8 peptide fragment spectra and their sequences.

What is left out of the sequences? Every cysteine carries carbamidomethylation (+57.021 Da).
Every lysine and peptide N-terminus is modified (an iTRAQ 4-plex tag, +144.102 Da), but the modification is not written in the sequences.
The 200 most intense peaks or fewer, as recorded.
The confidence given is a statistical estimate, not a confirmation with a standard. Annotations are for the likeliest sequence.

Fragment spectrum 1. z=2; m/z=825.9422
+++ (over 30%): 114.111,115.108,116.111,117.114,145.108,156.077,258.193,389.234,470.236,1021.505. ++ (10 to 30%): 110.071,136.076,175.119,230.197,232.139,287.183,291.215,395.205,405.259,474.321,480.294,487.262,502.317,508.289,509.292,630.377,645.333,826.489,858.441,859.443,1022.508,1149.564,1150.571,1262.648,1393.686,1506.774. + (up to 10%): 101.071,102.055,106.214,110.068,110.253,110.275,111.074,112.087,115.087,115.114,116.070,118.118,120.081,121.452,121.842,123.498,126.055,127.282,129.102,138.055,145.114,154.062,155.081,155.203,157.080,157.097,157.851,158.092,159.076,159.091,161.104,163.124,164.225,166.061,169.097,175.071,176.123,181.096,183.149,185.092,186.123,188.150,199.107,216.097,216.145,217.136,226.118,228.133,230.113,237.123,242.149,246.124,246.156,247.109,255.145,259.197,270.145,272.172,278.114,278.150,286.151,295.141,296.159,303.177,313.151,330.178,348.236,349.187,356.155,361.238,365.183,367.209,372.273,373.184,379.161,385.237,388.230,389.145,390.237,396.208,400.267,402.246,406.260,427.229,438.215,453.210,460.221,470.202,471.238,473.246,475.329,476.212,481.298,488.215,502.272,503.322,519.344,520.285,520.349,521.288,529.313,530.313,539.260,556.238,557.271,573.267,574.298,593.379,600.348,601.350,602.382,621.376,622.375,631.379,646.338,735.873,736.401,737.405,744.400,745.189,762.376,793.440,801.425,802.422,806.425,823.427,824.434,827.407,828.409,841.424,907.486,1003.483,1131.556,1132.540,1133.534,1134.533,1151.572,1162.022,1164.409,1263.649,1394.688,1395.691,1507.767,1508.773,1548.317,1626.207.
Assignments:
y1 175.12
y2 303.18
y4 487.26
y5 574.30
y6 645.33
y7 744.40
y8 801.43
y9 858.44
y10 1021.51
y11 1149.56
y12 1262.65
y13 1393.69
b1 258.19
b2 389.23
b3 502.32
b4 630.38
b5 793.44
b7 907.49
y1-17 158.09
y2-17 286.15
y3-17 373.18
y4-17 470.24
y5-17 557.27
y9-17 841.42
y11-18 1131.56
y11-17 1132.54
a1 230.20
a2 361.24
a3 474.32
a4 602.38
internal-GV-28 129.10
internal-GV 157.10
internal-AS 159.08
internal-SP 185.09
internal-SQ 216.10
internal-GVA 228.13
internal-LQ 242.15
internal-YGG 278.11
internal-PSQ-18 295.14
internal-PSQ 313.15
immonium Q 101.07
immonium R-17 112.09
immonium Y 136.08
intact tag 145.11
reporter ion 114.11
reporter ion 115.11
reporter ion 115.11
reporter ion 116.11
reporter ion 117.11
reporter ion 13C 118.12
y1 13C 176.12
b1 13C 259.20
b2 13C 390.24
y4-17 13C 471.24
a3 13C 475.33
b3 13C 503.32
b4 13C 631.38
y6 13C 646.34
y8 13C 802.42
y9 13C 859.44
y10 13C 1022.51
y11-17 13C 1133.53
y11-17 13C2 1134.53
y11 13C 1150.57
y11 13C2 1151.57
y12 13C 1263.65
y13 13C 1394.69
y13 13C2 1395.69
Hits:
* LMLQYGGVASPSQR (99%)
Formula: C69[13C]3H119N20[15N]O21S
Error: +1.1 ppm
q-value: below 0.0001
From protein: Solute carrier family 25 member 32 (Slc25a32, Q8BMG8)
Neutral mass: 1649.870 Da

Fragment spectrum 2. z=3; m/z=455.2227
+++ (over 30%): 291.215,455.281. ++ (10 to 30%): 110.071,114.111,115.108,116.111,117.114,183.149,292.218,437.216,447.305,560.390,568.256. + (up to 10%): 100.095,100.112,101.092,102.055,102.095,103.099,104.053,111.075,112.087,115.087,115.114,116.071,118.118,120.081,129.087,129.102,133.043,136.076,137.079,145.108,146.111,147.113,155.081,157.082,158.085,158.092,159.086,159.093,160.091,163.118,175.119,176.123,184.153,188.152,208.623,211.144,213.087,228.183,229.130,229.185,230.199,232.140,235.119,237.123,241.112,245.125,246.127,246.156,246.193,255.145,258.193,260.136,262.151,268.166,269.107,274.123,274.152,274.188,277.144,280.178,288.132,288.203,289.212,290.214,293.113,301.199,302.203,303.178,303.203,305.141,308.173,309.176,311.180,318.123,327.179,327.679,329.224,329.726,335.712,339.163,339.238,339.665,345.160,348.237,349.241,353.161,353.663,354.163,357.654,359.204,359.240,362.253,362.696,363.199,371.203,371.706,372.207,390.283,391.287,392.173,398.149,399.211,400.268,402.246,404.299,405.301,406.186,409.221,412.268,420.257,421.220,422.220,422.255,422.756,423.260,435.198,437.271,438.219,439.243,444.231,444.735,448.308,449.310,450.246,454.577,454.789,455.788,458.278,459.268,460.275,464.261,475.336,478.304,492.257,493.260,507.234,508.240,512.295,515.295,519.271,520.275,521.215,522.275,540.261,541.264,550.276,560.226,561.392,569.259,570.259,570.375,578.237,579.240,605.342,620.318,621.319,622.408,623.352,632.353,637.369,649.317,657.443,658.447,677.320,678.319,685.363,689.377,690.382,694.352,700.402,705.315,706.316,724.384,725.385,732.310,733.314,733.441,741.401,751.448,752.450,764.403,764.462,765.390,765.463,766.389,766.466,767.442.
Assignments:
y1 175.12
y2 246.16
y3 359.24
y4 519.27
y4^2 260.14
y5 632.35
y6 689.38
b1 305.14
b2 392.17
b3 521.22
b4 578.24
b6 732.31
y1-17 158.09
y2-17 229.13
b4-18 560.23
a1 277.14
immonium E 102.06
immonium R-17 112.09
immonium C(cam) 133.04
intact tag 145.11
reporter ion 114.11
reporter ion 115.11
reporter ion 115.11
reporter ion 116.11
reporter ion 117.11
reporter ion 13C 118.12
intact tag 13C 146.11
y1 13C 176.12
y4 13C 520.28
b4 13C 579.24
y6 13C 690.38
b6 13C 733.31
Hits:
* CSEGPGLCLAR (90%)
Formula: C52[13C]3H94N17[15N]O18S2
Error: -3.2 ppm
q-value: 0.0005
From protein: Deaminated glutathione amidase (Nit1, Q8VDK1)
Neutral mass: 1362.646 Da

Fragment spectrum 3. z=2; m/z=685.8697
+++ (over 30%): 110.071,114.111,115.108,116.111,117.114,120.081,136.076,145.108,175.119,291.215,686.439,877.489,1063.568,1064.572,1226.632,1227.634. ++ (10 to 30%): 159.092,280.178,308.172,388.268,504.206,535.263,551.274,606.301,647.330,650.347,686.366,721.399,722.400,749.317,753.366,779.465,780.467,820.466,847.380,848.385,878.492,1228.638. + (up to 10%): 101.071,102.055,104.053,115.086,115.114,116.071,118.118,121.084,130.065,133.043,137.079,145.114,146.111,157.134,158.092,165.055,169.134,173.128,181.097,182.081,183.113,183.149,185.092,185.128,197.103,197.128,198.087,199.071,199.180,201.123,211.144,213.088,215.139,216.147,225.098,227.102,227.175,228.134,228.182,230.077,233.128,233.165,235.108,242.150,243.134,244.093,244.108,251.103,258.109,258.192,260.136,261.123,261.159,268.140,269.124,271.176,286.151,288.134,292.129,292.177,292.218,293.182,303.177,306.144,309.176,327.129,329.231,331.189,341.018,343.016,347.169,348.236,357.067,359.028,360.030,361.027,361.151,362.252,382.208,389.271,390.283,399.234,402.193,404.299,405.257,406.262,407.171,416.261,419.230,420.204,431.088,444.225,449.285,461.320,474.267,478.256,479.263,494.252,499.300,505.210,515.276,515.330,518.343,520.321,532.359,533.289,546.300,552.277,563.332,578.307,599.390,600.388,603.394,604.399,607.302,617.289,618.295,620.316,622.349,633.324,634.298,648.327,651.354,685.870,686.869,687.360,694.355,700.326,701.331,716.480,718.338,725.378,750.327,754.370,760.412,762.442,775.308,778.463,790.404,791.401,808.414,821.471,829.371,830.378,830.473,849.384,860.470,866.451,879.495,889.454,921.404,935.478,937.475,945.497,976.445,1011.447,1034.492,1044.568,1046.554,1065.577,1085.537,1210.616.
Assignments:
y1 175.12
y2 303.18
y3 416.26
y4 563.33
y6 721.40
y7 820.47
y8 877.49
y9 1063.57
b1 308.17
b2 494.25
b3 551.27
b4 650.35
b6 808.41
y1-17 158.09
y2-17 286.15
y3-17 399.23
y4-17 546.30
y8-17 860.47
b6-18 790.40
b7-18 937.48
a1 280.18
a4 622.35
precursor^2 685.87
internal-GVA 228.13
internal-ASF-18 288.13
internal-ASF 306.14
internal-ASFL 419.23
immonium Q 101.07
immonium F 120.08
immonium Y 136.08
immonium W 159.09
intact tag 145.11
reporter ion 114.11
reporter ion 115.11
reporter ion 115.11
reporter ion 116.11
reporter ion 117.11
reporter ion 13C 118.12
immonium F 13C 121.08
immonium Y 13C 137.08
intact tag 13C 146.11
b1 13C 309.18
b3 13C 552.28
b4 13C 651.35
y6 13C 722.40
b6-18 13C 791.40
y7 13C 821.47
y8 13C 878.49
y8 13C2 879.50
y9 13C 1064.57
y9 13C2 1065.58
Hits:
* YWGVASFLQR (99%)
Formula: C63[13C]3H95N16[15N]O15
Error: -1.2 ppm
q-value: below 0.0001
From protein: Retinol-binding protein 4 (Rbp4, Q00724)
Neutral mass: 1369.725 Da

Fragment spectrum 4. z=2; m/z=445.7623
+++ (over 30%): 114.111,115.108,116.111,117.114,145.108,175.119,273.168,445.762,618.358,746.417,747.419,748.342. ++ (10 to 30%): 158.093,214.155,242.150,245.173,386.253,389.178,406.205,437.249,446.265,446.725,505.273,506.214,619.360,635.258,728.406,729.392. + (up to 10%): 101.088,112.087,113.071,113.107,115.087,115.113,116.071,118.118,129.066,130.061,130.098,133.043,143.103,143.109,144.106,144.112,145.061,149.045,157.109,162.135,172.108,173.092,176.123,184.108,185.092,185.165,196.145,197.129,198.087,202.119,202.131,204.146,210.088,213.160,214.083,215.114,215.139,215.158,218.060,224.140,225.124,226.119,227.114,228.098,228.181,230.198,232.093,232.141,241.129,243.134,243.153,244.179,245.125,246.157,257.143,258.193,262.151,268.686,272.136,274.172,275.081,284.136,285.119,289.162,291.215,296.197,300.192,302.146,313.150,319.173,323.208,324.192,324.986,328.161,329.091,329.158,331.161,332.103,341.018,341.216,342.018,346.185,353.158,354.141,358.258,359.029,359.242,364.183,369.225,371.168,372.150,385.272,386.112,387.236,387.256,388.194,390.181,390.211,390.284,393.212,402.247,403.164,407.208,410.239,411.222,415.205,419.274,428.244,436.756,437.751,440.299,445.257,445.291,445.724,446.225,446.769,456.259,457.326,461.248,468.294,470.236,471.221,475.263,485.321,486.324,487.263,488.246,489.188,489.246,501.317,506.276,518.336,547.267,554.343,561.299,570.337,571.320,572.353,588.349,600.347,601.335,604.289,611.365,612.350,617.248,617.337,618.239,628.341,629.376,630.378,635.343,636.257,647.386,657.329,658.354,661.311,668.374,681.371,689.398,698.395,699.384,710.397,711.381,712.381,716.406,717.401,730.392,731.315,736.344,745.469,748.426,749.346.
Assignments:
y1 175.12
y2 262.15
y3 319.17
y4 406.21
y5 505.27
y6 618.36
b1 273.17
b2 386.25
b3 485.32
b4 572.35
b5 629.38
b6 716.41
y1-18 157.11
y1-17 158.09
y2-17 245.13
y3-17 302.15
y4-18 388.19
y4-17 389.18
y5-18 487.26
y5-17 488.25
y6-18 600.35
y6-17 601.34
b2-17 369.23
b3-17 468.29
b4-18 554.34
b5-18 611.37
b5-17 612.35
b6-18 698.40
b6-17 699.38
a1 245.17
a2 358.26
a3 457.33
precursor-18^2 436.76
precursor-17^2 437.25
precursor^2 445.76
internal-SG 145.06
internal-IV-28 185.17
internal-IV 213.16
internal-SGS-18 214.08
internal-SGS 232.09
internal-IVS 300.19
internal-VSGS 331.16
immonium R-17 112.09
intact tag 145.11
reporter ion 114.11
reporter ion 115.11
reporter ion 115.11
reporter ion 116.11
reporter ion 117.11
reporter ion 13C 118.12
y1 13C 176.12
b1 13C 274.17
b2 13C 387.26
y4-17 13C 390.18
y4 13C 407.21
precursor-17^2 13C 437.75
precursor^2 13C 446.27
precursor^2 13C2 446.77
b3 13C 486.32
y5-17 13C 489.25
y5 13C 506.28
y6 13C 619.36
b5 13C 630.38
Hits:
* QIVSGSR (99%)
Formula: C34[13C]3H67N12[15N]O12
Error: -0.3 ppm
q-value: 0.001
From protein: Small ribosomal subunit protein RACK1 (Rack1, P68040)
Neutral mass: 889.510 Da

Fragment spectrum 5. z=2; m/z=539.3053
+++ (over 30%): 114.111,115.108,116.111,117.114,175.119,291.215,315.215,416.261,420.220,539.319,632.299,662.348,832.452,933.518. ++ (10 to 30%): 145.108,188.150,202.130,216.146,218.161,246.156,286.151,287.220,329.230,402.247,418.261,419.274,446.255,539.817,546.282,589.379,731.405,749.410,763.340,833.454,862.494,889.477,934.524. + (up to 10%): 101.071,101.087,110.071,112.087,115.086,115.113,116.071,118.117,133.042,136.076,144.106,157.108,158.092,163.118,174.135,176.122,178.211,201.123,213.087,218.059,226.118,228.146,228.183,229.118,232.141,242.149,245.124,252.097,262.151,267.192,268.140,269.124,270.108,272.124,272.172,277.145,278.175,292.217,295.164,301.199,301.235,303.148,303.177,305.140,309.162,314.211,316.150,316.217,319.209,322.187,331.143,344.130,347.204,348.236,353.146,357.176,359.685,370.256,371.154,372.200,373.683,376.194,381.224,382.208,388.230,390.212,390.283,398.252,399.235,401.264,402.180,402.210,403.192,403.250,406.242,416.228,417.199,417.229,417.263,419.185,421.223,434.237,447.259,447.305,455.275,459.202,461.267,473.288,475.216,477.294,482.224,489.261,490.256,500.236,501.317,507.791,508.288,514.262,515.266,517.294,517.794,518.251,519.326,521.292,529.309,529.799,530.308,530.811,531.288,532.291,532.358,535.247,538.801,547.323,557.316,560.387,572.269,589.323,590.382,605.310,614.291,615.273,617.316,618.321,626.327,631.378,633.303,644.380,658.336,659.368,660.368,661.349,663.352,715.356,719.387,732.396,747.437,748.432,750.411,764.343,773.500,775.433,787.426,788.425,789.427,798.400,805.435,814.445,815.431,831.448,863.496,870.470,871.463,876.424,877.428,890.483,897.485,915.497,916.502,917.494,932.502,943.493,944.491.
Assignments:
y1 175.12
y2 303.18
y3 416.26
y4 531.29
y6 731.41
y7 832.45
b1 246.16
b2 347.20
b3 434.24
b4 547.32
b5 662.35
b6 775.43
y1-18 157.11
y1-17 158.09
y2-17 286.15
y3-18 398.25
y3-17 399.24
y4-17 514.26
y7-18 814.45
y7-17 815.43
b3-18 416.23
b4-18 529.31
a1 218.16
a2 319.21
a3 406.24
a4 519.33
a6 747.44
internal-SLD 316.15
internal-DIQ 357.18
internal-TSLD 417.20
immonium Q 101.07
immonium R-17 112.09
intact tag 145.11
reporter ion 114.11
reporter ion 115.11
reporter ion 115.11
reporter ion 116.11
reporter ion 117.11
reporter ion 13C 118.12
y1 13C 176.12
b3-18 13C 417.23
y3 13C 417.26
y4-17 13C 515.27
b4-18 13C 530.31
y4 13C 532.29
b5 13C 663.35
y7 13C 833.45
Hits:
* TTSLDIQR (99%)
Formula: C42[13C]3H80N13[15N]O16
Error: +1.2 ppm
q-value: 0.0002
From protein: Dynein, axonemal, heavy chain 10 (Dnah10, D3YYQ8)
Neutral mass: 1076.596 Da

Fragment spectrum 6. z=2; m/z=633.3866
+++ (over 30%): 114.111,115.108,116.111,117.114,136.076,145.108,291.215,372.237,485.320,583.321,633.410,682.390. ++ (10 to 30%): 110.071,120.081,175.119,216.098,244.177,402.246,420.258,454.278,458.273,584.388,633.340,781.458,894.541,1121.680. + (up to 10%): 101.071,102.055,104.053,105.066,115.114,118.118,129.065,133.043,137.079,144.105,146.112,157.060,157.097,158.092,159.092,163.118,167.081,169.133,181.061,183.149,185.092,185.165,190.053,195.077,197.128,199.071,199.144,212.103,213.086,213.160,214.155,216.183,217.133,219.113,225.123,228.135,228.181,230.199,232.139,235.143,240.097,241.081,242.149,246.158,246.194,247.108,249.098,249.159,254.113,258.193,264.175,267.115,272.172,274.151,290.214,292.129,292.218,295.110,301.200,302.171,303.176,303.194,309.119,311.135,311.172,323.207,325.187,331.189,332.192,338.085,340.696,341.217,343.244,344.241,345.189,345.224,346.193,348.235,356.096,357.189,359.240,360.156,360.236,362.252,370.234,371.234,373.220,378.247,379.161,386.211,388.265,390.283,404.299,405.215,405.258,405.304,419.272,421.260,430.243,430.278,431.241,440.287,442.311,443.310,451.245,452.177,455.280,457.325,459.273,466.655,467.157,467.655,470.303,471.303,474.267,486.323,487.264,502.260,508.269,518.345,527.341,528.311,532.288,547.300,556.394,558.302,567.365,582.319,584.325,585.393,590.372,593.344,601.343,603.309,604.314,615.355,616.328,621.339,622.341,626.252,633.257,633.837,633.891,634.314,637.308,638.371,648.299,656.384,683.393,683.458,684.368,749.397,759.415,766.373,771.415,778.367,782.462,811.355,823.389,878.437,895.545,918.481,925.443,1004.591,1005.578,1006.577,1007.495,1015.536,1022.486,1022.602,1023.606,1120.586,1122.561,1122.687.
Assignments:
y1 291.22
y2 420.26
y3 583.32
y4 682.39
y5 781.46
y6 894.54
y7 1022.60
b1 244.18
b2 372.24
b3 485.32
b4 584.39
b5 683.46
y2-18 402.25
y7-18 1004.59
y7-17 1005.58
b4-17 567.37
a1 216.18
a2 344.24
a3 457.33
a4 556.39
internal-IV-28 185.17
internal-VV 199.14
internal-IV 213.16
internal-QI-28 214.16
internal-QI 242.15
internal-QIV 341.22
internal-QIVV 440.29
immonium Q 101.07
immonium E 102.06
immonium Y 136.08
intact tag 145.11
reporter ion 114.11
reporter ion 115.11
reporter ion 115.11
reporter ion 116.11
reporter ion 117.11
reporter ion 13C 118.12
immonium Y 13C 137.08
intact tag 13C 146.11
y1 13C 292.22
y2 13C 421.26
b3 13C 486.32
y3 13C 584.33
b4 13C 585.39
y4 13C 683.39
y5 13C 782.46
y6 13C 895.55
y7-17 13C 1006.58
y7 13C 1023.61
Hits:
* VQIVVYEK (99%)
Formula: C54[13C]6H100N12[15N]2O15
Error: -3.8 ppm
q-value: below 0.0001
From protein: Prenylcysteine oxidase 1-like (Pcyox1l, Q8C7K6)
Neutral mass: 1264.759 Da

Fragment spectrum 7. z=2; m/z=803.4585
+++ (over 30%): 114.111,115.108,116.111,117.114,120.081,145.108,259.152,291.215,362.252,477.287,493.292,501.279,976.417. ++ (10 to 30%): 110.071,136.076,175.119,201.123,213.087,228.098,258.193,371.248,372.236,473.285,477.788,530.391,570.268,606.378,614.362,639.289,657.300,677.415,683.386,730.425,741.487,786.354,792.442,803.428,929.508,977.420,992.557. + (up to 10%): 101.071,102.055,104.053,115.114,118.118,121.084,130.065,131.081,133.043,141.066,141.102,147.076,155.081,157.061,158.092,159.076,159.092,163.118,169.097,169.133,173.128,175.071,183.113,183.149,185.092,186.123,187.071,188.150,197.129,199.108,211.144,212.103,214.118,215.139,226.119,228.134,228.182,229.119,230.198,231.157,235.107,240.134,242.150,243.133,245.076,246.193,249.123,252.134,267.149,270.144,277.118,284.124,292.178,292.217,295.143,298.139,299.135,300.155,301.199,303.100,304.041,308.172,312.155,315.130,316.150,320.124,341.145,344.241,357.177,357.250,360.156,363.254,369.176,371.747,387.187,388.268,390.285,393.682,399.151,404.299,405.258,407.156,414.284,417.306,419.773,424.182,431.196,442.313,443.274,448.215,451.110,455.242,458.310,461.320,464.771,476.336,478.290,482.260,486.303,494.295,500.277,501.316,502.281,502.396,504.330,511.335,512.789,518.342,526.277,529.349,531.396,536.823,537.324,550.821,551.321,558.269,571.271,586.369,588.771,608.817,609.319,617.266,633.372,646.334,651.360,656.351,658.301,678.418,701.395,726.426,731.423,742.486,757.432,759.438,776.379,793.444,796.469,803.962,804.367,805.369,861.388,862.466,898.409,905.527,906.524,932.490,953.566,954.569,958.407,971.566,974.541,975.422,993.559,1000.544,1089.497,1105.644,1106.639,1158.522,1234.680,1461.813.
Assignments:
y1 291.22
y2 362.25
y3 493.29
y4 606.38
y5 677.42
y6 792.44
y7 905.53
y8 992.56
y9 1105.64
y10 1234.68
b1 259.15
b2 372.24
b3 501.28
b4 614.36
b5 701.40
b7 929.51
b8 1000.54
y8-18 974.54
b5-18 683.39
b6-18 796.47
a1 231.16
a2 344.24
a3 473.29
a4 586.37
internal-SID-18 298.14
internal-IDA 300.16
internal-SID 316.15
internal-SIDA 387.19
internal-DALM 431.20
immonium E 102.06
immonium M 104.05
intact tag 145.11
reporter ion 114.11
reporter ion 115.11
reporter ion 115.11
reporter ion 116.11
reporter ion 117.11
reporter ion 13C 118.12
y1 13C 292.22
y2 13C 363.25
y3 13C 494.30
b3 13C 502.28
y5 13C 678.42
y6 13C 793.44
y7 13C 906.52
y8 13C 993.56
y9 13C 1106.64
Hits:
* NLEISIDALMAK (99%)
Formula: C65[13C]6H124N16[15N]2O21S
Error: -1.7 ppm
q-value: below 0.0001
From protein: Unconventional myosin-VI (Myo6, Q64331)
Neutral mass: 1604.902 Da

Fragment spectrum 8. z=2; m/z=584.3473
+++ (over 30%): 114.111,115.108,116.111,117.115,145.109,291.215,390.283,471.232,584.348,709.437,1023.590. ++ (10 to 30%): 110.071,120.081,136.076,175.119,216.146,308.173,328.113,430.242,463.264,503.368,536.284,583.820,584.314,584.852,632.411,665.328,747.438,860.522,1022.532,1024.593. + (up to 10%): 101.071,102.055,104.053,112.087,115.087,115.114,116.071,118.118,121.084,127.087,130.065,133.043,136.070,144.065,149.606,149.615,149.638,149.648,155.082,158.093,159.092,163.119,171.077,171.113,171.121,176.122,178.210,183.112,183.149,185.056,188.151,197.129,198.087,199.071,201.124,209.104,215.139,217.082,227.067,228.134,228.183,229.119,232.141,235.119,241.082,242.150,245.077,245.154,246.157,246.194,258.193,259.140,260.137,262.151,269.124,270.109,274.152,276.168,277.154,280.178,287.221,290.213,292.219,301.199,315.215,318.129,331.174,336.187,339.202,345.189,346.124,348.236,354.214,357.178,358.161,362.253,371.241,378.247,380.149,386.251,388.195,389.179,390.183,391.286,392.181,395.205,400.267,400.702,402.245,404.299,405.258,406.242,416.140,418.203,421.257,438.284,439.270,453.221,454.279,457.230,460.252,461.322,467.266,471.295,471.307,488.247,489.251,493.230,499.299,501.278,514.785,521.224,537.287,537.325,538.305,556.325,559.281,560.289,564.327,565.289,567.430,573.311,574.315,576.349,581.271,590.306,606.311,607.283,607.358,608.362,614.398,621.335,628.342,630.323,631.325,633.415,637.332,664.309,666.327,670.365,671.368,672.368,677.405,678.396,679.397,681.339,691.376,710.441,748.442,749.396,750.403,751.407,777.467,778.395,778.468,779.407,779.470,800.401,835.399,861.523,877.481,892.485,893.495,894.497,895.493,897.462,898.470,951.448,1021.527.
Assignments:
y1 291.22
y2 390.28
y3 503.37
y4 632.41
y5 747.44
y6 860.52
b1 308.17
b2 421.26
b3 536.28
b4 665.33
b6 877.48
y4-18 614.40
a1 280.18
a4 637.33
precursor^2 584.35
internal-LDE 358.16
internal-DEIV 457.23
immonium E 102.06
immonium Y 136.08
intact tag 145.11
reporter ion 114.11
reporter ion 115.11
reporter ion 115.11
reporter ion 116.11
reporter ion 117.12
reporter ion 13C 118.12
y1 13C 292.22
y2 13C 391.29
b3 13C 537.29
precursor^2 13C 584.85
y4 13C 633.42
b4 13C 666.33
y5 13C 748.44
y6 13C 861.52
Hits:
* YLDEIVK (99%)
Formula: C49[13C]6H90N10[15N]2O15
Error: +0.8 ppm
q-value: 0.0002
From protein: Nucleoprotein TPR (Tpr, F6ZDS4)
Neutral mass: 1166.680 Da

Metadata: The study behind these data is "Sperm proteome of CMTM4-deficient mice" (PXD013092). Sample: Mus musculus. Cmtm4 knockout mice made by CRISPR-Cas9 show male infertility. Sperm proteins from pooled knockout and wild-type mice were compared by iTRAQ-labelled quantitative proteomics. Experimental condition: material: sperm; itraq mix: Cmtm4 knockout and wild type. The enzyme used for digestion was trypsin. Instrument = Q Exactive.